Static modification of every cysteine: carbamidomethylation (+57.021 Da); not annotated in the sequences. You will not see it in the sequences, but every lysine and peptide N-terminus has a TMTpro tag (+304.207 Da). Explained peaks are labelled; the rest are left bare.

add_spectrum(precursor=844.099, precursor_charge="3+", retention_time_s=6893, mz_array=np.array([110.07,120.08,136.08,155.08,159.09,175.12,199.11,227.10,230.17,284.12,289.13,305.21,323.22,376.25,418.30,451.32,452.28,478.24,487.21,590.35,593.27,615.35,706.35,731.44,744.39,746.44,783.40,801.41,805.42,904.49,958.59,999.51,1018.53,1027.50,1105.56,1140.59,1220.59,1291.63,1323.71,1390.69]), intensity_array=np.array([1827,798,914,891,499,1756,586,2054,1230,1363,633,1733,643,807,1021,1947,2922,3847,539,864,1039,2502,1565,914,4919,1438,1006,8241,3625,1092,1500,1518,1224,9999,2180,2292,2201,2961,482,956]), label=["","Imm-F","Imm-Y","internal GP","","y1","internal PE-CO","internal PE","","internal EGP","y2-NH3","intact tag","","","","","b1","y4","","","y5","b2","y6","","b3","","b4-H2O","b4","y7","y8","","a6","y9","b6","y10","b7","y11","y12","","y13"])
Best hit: FYEGPELVADSNVVLDTAMR (0.99)
Intensity explained: 83%; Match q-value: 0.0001; Protein's organism: Mus musculus; Measured neutral mass: 2529.275 Da; Order not fixed by the main ion series: P5-E6, T17-M19

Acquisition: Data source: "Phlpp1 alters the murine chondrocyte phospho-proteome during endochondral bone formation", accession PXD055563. Taxonomy: Mus musculus. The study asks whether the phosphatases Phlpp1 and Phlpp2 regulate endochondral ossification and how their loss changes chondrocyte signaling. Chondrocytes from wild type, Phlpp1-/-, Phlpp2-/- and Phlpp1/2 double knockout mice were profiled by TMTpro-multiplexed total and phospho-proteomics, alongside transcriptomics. Recorded for this sample: material: chondrocytes; extract: total protein (unenriched); fraction: 10. Proteolytic enzyme: trypsin. What were the spectra measured on? Orbitrap Fusion Lumos.